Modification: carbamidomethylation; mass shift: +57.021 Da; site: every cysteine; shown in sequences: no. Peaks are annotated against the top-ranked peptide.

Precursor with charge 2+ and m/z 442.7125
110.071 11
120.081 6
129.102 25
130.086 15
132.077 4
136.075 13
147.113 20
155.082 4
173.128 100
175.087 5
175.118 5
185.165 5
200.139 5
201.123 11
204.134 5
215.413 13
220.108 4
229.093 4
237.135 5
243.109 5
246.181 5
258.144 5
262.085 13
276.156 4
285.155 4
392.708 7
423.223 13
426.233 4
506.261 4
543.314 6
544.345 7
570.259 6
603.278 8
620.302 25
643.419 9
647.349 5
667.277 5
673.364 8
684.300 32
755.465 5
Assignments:
147.11,y1
276.16,y2
423.22,y3
570.26,y4
684.30,y5
201.12,b2
129.10,y1-H2O
130.09,y1-NH3
258.14,y2-H2O
506.26,y4-CH4SO
620.30,y5-CH4SO
667.28,y5-NH3
173.13,a2
262.09,int NM[+15.9949]
120.08,immonium F
Suggested sequence: SLNM[+15.9949]FEK
Reliability: 99%
Modifications: oxidation on M4
Precursor mass error: -0.6 ppm
Explained intensity: 65%
Neutral mass: 883.410 Da
Order not shown by the fragments: S1-L2

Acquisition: Sample details: organism: microbial mat metagenome (Epsilon- and Gammaproteobacteria); material: filamentous microbial biofilm; setting: shallow-water marine gas vent, about 3 m depth; extract: total protein, Laemmli buffer and urea, in-gel trypsin digest; method: label-free nanoLC-MS/MS, C18, Q Exactive HF, data-dependent acquisition. Digestion protease: trypsin.